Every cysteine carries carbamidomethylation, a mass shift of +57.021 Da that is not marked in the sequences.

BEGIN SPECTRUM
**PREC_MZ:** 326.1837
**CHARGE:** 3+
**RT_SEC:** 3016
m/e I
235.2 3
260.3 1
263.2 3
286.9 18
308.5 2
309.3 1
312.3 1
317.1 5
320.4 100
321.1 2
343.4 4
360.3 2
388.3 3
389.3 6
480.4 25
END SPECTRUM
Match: QYIFIHR 0.90
Modified residues: none
Calculated monoisotopic mass: 975.5290 Da
Error: +0.2 ppm
Cleavages seen: 2 of 6
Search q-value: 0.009
Observed mass: 975.529 Da
Annotated peaks: 286.9 = y4^2+, 320.4 = p-18^3+, 343.4 = y5^2+, 388.3 = b3-17

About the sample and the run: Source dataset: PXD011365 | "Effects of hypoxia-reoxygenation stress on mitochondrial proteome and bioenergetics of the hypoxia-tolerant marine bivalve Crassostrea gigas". Sample organism: Magallana gigas. Sample conditions: material: gill mitochondria; extract: phosphoprotein-enriched mitochondrial proteins. The protein sample was treated with trypsin for digestion. Fragment ions were generated by CID. MS2 resolution: low (0.5 m/z tolerance).